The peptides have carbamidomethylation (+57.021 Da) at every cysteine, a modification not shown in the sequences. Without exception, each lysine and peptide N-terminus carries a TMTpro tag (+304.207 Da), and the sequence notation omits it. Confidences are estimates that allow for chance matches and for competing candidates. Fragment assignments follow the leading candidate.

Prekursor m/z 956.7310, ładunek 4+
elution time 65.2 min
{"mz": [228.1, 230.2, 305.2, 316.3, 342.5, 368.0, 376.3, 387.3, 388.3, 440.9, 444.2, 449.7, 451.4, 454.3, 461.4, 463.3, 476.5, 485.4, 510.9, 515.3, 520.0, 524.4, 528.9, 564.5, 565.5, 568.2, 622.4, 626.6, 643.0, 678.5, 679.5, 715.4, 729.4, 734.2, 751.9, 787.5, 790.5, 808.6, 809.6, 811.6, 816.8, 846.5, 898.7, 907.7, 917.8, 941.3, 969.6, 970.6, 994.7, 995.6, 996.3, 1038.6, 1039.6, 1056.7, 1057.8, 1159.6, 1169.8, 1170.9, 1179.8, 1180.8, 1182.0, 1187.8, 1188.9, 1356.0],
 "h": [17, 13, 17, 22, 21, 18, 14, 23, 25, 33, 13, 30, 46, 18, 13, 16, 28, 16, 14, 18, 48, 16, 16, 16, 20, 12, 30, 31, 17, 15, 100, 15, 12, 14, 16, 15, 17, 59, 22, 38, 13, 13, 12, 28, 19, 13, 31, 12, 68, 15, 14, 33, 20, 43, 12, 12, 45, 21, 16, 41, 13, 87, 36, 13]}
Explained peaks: {"451.4": "y1", "565.5": "y2", "622.4": "y3", "679.5": "y4", "808.6": "y5", "907.7": "y6", "994.7": "y7", "1180.8": "y8", "376.3": "b1", "626.6": "b3", "811.6": "b5", "898.7": "b6", "969.6": "b7", "1056.7": "b8", "1187.8": "b9", "1038.6": "b8-18", "809.6": "y5 isotope", "970.6": "b7 isotope", "995.6": "y7 isotope", "1039.6": "b8-18 isotope", "1057.8": "b8 isotope", "1182.0": "y8 isotope", "1188.9": "b9 isotope"}
Peptide candidates:
  ASYGQSASMPAFAGAMSLAGAQGNLWSVEGGNK (confidence 0.99)
PTMs: only the fixed ones; Elemental formula: C154[13C]14H261N41[15N]4O52S2; Monoisotopic mass: 3822.8955 Da; Precursor error: -0.2 ppm; Intensity explained: 51%; Bond coverage: 15 of 32; Observed mass: 3822.895 Da; Residues whose order the peaks leave open: S2-Y3, G4-Q5, P10-L25

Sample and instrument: Source species: Mus musculus. Sample details: material: cerebellum; tmt mix: wild type and Fmr1 knockout. Proteolytic enzyme: trypsin. Mass spectrometer: Orbitrap Eclipse. Fragmentation method: HCD. The fragment scans are low resolution (about ±0.5 m/z).